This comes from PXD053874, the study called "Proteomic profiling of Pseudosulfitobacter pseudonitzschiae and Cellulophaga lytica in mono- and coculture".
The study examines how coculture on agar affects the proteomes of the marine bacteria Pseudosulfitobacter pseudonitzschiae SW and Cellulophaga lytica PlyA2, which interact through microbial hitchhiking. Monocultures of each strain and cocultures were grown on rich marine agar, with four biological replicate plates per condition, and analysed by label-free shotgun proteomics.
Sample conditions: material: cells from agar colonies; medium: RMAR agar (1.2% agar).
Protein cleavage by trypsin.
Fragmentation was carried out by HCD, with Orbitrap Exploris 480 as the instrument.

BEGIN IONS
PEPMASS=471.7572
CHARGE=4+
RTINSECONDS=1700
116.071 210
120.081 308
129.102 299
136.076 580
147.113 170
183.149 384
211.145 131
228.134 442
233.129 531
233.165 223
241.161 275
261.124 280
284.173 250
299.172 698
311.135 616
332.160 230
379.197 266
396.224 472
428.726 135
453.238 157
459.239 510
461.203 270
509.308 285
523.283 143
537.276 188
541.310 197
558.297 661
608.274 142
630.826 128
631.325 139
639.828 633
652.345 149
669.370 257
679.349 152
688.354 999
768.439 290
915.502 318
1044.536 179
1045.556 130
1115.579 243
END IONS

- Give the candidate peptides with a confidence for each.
  LNAPIPYAEFVQKEHK (99%)

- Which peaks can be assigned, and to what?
  120.08,imm(F)
129.10,y1-H2O
136.08,imm(Y)
147.11,y1
183.15,internal-PI-CO
211.15,internal-PI
228.13,b2
233.13,internal-PY-CO
261.12,internal-PY
284.17,y2
299.17,b3
332.16,internal-PYA
379.20,b4-NH3
396.22,b4
459.24,y11 3+
461.20,internal-PYAE
509.31,b5
541.31,y4
558.30,y9 2+
608.27,internal-PYAEF
630.83,y10-H2O 2+
631.33,y10-H2O 2+ iso1
639.83,y10 2+
652.35,y5-NH3
669.37,y5
679.35,y11-H2O 2+
688.35,y11 2+
768.44,y6
915.50,y7
1115.58,y9